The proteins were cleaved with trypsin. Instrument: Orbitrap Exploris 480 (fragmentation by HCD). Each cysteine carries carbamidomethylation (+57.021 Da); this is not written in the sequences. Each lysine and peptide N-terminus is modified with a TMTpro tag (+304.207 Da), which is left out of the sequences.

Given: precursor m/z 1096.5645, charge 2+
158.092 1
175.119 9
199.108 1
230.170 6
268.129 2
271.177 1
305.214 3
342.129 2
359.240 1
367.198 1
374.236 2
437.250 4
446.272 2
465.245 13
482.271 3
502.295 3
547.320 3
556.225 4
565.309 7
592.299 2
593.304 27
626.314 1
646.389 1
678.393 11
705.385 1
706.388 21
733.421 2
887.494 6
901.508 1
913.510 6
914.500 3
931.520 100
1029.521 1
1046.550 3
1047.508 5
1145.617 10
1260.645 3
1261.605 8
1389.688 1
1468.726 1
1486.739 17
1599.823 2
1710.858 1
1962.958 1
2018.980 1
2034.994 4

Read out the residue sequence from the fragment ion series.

The precursor ion at m/z 1096.5645 carries charge 2+, so its neutral mass is 2191.114 Da.

y ladder as read from the C-terminus, with water plus a proton (19.018) as the base:
y1 175.119: +156.101 = R
y3 359.240: +184.121 = perhaps A + L/I (order unknown)
y4 446.272: +87.032 = S
y5 547.320: +101.048 = T
y6 646.389: +99.069 = V
y7 733.421: +87.032 = S
y9 931.520: +198.099 = perhaps P + T (order unknown)
y10 1046.550: +115.030 = D
y11 1145.617: +99.067 = V
y12 1260.645: +115.028 = D
y13 1389.688: +129.043 = E
y14 1486.739: +97.051 = P
y15 1599.823: +113.084 = L/I
From the last y ion to the whole peptide (MH+): 592.30 = perhaps C(+57.02) + Q, after taking off the terminal +304.21 (order unknown)

The b-ion series, read from the N-terminus, with a start of 1.007 (one proton):
b1 465.245: +464.238 = C(+57.02) with the terminal +304.21
b2 593.304: +128.059 = Q
b3 706.388: +113.084 = L/I
b(n) 1047.508: +341.120 = a stretch that the mass alone does not identify
b(n) 1261.605: +214.097 = perhaps D + V (order unknown)

Together the steps give CQLPEDVD[gap 198.099]SVTS[gap 184.121]R, with each open stretch written as its mass. Read L as L or I.

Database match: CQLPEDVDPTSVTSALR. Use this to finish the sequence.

The gap of 198.099 is PT, calculated 198.100.
The gap of 184.121 is AL, calculated 184.121.
Its calculated mass is 2191.112 Da, and the precursor gives 2191.114.

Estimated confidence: high
Matched peaks: 931.520 = y9, 593.304 = b2, 706.388 = b3, 1486.739 = y14, 465.245 = b1, 678.393 = a3, 1145.617 = y11, 175.119 = y1, 1261.605 = b8, 565.309 = a2, 913.510 = y9-18, 1047.508 = b6, 437.250 = a1, 556.225 = int(PEDVD), 914.500 = y9-17, 305.214 = tag ion, 1260.645 = y12, 1046.550 = y10, 547.320 = y5, 1599.823 = y15, 342.129 = int(PED), 446.272 = y4, 733.421 = y7, 359.240 = y3, 646.389 = y6, 1468.726 = y14-18, 158.092 = y1-17, 1029.521 = y10-17, 271.177 = y2-17, 1389.688 = y13, 1710.858 = y16-17, 199.108 = int(PT)